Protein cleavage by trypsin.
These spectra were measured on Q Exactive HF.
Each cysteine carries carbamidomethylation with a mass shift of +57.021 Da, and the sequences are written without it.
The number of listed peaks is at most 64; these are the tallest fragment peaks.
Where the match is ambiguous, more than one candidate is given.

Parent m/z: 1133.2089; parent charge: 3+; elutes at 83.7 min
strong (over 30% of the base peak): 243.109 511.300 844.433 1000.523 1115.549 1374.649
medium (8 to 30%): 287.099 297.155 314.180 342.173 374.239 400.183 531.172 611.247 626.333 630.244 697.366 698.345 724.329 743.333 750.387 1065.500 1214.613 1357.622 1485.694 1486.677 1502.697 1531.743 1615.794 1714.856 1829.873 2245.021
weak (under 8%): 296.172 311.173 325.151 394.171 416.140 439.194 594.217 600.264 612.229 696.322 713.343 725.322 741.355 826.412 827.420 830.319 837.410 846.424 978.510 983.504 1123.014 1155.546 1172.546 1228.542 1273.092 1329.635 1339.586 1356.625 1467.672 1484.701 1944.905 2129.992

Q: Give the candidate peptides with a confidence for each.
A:
* GNAVNGDILAEVDGQDDVIQCVDGVFADHNLK - 0.99

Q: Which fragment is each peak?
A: 243.109 = b3, 1000.523 = y9, 844.433 = y7, 1374.649 = y12, 511.300 = y4, 1115.549 = y10, 1485.694 = y13-NH3, 1615.794 = y14, 697.366 = y6, 1502.697 = y13, 1214.613 = y11, 626.333 = y5, 314.180 = a4, 287.099 = int(NGD), 400.183 = int(NGDI), 342.173 = b4, 1357.622 = y12-NH3, 374.239 = y3, 611.247 = b7-NH3, 1065.500 = y19 2+, 1714.856 = y15, 2245.021 = y20, 1829.873 = y16, 724.329 = b8-NH3, 1484.701 = y13-H2O, 1123.014 = y20 2+, 439.194 = b5-NH3, 325.151 = b4-NH3, 1356.625 = y12-H2O, 1944.905 = y17, 1172.546 = y21 2+, 827.420 = y7-H2O 13C, 741.355 = b8, 826.412 = y7-H2O, 2129.992 = y19, 837.410 = b9-NH3, 983.504 = y9-NH3, 416.140 = int(DGQD)